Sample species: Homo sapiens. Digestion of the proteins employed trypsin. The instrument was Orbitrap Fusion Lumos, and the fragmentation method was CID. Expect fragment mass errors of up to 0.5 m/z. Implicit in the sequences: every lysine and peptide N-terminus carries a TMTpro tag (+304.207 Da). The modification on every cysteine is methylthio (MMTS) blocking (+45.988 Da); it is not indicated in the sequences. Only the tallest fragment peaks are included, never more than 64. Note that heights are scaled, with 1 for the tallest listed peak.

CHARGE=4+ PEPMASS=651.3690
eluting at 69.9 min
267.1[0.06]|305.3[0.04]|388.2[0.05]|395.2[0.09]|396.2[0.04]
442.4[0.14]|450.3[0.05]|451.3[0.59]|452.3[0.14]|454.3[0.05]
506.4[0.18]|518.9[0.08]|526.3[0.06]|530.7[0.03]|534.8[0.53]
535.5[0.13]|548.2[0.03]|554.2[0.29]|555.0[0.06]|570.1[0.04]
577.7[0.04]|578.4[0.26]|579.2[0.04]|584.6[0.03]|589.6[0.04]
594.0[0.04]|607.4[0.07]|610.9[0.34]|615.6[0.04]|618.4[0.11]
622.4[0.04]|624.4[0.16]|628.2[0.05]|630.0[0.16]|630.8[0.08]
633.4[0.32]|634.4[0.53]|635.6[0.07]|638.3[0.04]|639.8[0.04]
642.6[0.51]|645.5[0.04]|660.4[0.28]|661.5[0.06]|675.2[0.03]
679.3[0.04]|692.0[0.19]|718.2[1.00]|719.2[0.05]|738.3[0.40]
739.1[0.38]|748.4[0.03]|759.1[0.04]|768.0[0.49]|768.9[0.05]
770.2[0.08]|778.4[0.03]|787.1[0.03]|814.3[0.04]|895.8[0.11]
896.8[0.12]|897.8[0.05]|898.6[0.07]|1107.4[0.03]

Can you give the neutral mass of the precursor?
2601.447 Da, found by subtracting 1.00728 from the m/z and multiplying the difference by 4.

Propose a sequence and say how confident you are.
1. CPQVEEAIVQSGQKK: 0.99

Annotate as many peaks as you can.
{"442.4": "y2++", "451.3": "y1", "452.3": "y1 isotope", "454.3": "b1", "506.4": "y3++", "518.9": "b6++", "534.8": "y4++", "554.2": "b7++", "578.4": "y5++", "610.9": "b8++", "660.4": "b9++", "679.3": "b3", "692.0": "y7++", "748.4": "y8++", "768.0": "b11++", "778.4": "b4", "1107.4": "b7"}

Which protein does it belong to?
Guanine nucleotide-binding protein-like 3 (GNL3, Q9BVP2), residues 158 to 172.

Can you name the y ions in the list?
y1, y2, y3, y4, y5, y7 and y8.

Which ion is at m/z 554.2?
The ion b7++ gives the peak at m/z 554.2; it corresponds to the first 7 residues (CPQVEEA), charge 2+.

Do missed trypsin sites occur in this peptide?
The chain stayed uncut after K14, which makes 1.